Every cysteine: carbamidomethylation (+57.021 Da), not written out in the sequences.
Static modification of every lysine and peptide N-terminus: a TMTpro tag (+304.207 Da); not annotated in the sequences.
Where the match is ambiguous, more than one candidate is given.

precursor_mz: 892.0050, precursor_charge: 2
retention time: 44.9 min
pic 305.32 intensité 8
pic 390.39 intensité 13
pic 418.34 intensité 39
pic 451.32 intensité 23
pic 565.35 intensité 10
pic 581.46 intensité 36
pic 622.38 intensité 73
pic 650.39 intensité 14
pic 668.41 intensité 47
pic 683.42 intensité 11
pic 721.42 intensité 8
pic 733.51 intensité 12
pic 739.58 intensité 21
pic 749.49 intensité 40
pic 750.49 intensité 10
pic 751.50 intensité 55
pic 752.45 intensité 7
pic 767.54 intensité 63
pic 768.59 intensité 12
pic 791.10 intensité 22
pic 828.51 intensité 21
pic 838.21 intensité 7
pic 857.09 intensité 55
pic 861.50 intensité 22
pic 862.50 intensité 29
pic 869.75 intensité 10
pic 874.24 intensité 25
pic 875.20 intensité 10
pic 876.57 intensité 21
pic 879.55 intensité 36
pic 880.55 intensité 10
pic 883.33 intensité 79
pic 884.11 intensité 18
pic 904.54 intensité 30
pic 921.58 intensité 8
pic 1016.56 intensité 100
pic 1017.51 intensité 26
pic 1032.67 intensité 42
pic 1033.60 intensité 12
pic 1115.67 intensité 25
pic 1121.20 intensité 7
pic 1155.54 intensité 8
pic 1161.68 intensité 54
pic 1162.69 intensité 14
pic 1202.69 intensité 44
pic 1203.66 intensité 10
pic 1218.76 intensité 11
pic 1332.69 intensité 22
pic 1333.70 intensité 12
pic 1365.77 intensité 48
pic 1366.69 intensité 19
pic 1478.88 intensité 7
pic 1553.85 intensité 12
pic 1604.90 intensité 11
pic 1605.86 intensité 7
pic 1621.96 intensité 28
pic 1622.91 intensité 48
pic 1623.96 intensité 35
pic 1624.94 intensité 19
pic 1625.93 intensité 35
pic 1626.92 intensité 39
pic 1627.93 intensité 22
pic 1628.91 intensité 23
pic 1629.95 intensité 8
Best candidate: LYSVHQEGNK
How sure: high
Close rivals: none in contention
PTMs: only the fixed ones; Formula: C67[13C]14H129N17[15N]4O23; Mass error: +1.9 ppm; Explained intensity: 70%; Cleavages seen: 9 of 9; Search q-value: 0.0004; Protein: T-complex protein 1 subunit theta (Cct8, D4ACB8); Residues: 467-476; Precursor neutral mass: 1781.995 Da
Peak identities: 1016.56 y6; 883.33 p-H2O^2; 622.38 y3; 767.54 b4; 751.50 y4; 1161.68 b7; 1365.77 y9; 668.41 b3; 1202.69 y8; 1032.67 b6; 749.49 b4-H2O; 418.34 b1; 581.46 b2; 879.55 y5; 904.54 b5; 862.50 y5-NH3; 1017.51 y6 iso1; 1115.67 y7; 451.32 y1; 861.50 y5-H2O; 1332.69 b9; 739.58 a4; 876.57 a5; 1366.69 y9 iso1; 650.39 b3-H2O; 1162.69 b7 iso1; 390.39 a1; 1333.70 b9 iso1; 768.59 b4 iso1; 733.51 y4-H2O; 1033.60 b6 iso1; 1218.76 b8; 683.42 y9^2; 565.35 y2; 750.49 b4-H2O iso1; 880.55 y5 iso1; 1203.66 y8 iso1; 752.45 y4 iso1

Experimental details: The sample was prepared from Rattus norvegicus. Sample conditions: material: neurointermediate lobe of pituitary; strain: Sprague Dawley; fraction: 10. The digestion used trypsin. Instrument used: Orbitrap Fusion Lumos. Fragmentation used: CID. Low-resolution MS/MS; allow 0.5 m/z on fragment masses.